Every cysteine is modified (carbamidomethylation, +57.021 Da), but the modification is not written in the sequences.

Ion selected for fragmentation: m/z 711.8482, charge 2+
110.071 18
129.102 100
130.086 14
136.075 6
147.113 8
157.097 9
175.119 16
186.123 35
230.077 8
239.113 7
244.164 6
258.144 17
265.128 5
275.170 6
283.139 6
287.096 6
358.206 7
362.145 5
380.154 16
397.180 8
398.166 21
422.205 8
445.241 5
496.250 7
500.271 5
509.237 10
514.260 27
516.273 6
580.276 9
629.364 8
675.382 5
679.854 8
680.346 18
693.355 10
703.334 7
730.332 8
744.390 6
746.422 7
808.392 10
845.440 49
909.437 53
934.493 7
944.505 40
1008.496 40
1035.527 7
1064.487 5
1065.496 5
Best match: DNGKVTDLASM[Oxidation]QK
How sure: very high
Close rivals: n/a
PTMs: oxidation on M11 | Monoisotopic mass: 1421.6820 Da | Share of listed intensity explained: 64% | Bonds covered: 11 of 12 | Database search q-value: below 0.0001 | Organism: Dreissena polymorpha
Assignments:
147.113 → y1
275.170 → y2
422.205 → y3
509.237 → y4
580.276 → y5
693.355 → y6
808.392 → y7
909.437 → y8
1008.496 → y9
230.077 → b2
287.096 → b3
514.260 → b5
730.332 → b7
129.102 → y1-H2O
130.086 → y1-NH3
258.144 → y2-NH3
358.206 → y3-CH4SO
445.241 → y4-CH4SO
516.273 → y5-CH4SO
629.364 → y6-CH4SO
744.390 → y7-CH4SO
944.505 → y9-CH4SO
397.180 → b4-H2O
398.166 → b4-NH3
496.250 → b5-H2O
703.334 → parent-NH3^2

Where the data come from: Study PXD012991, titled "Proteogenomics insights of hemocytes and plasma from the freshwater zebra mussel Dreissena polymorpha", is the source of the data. Source organism: Dreissena polymorpha. enzyme=trypsin. Instrument used: Q Exactive.